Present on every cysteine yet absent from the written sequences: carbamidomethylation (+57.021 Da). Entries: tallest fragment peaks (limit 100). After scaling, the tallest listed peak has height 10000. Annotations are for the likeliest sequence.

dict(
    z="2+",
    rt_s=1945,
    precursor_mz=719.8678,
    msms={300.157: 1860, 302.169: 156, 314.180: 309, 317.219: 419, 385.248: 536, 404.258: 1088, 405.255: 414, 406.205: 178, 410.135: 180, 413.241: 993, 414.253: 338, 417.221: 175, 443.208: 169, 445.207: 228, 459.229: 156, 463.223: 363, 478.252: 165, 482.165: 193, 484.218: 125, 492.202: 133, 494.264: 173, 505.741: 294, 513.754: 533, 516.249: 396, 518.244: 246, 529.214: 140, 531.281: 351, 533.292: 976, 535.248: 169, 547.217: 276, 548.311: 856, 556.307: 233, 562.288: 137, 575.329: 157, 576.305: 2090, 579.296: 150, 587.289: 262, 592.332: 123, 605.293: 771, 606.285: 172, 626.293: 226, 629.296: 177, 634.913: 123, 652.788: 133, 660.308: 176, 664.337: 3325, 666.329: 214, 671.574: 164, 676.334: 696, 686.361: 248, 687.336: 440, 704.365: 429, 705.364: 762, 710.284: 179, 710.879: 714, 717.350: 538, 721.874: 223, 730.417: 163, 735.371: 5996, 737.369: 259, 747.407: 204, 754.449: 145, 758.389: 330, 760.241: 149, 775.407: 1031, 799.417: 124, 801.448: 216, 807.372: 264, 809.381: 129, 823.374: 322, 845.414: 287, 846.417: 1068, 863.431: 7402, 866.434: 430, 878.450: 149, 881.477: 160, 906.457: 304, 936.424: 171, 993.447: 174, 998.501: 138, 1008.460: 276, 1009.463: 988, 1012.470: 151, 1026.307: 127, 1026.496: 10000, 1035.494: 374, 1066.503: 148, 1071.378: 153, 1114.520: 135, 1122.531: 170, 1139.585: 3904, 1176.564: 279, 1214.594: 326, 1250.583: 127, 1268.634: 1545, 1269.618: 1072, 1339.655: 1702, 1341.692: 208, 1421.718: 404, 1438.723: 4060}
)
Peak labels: 317.219 (y3 +LGK); 404.258 (y4 +S); 533.292 (y5 +E); 664.337 (y6 +M); 735.371 (y7 +A); 863.431 (y8 +Q); 1026.496 (y9 +Y); 513.754 (y9^2+); 1139.585 (y10 +L); 1268.634 (y11 +E); 1339.655 (y12 +A); 300.157 (b3 +VAE); 413.241 (b4 +L); 576.305 (b5 +Y); 704.365 (b6 +Q); 775.407 (b7 +A); 906.457 (b8 +M); 1035.494 (b9 +E); 1122.531 (b10 +S); 717.350 (y7-H2O); 845.414 (y8-H2O); 846.417 (y8-NH3); 1009.463 (y9-NH3); 626.293 (y11-NH3^2+); 686.361 (b6-H2O); 687.336 (b6-NH3); 758.389 (b7-NH3); 385.248 (a4); 548.311 (a5); 747.407 (a7); 878.450 (a8); 1438.723 (precursor)
Plausible peptides:
1. VAELYQAMESLGK: high, 99%
Modified residues: none
Error: +2.6 ppm
Matched intensity: 76%
Cleavages seen: 10 of 12
Order taken from the database: L11-K13

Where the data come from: Species of origin: Phytophthora nicotianae. Recorded for this sample: material: zoospore flagella membrane fraction; time: zoospore stage; medium: V8 liquid medium, then 2% water agar for 7 days, zoospores released in water; extract: membrane-enriched (Mem-PER), SDS-PAGE gel band in-gel tryptic digest. The sample was digested using trypsin. Instrument | timsTOF Pro.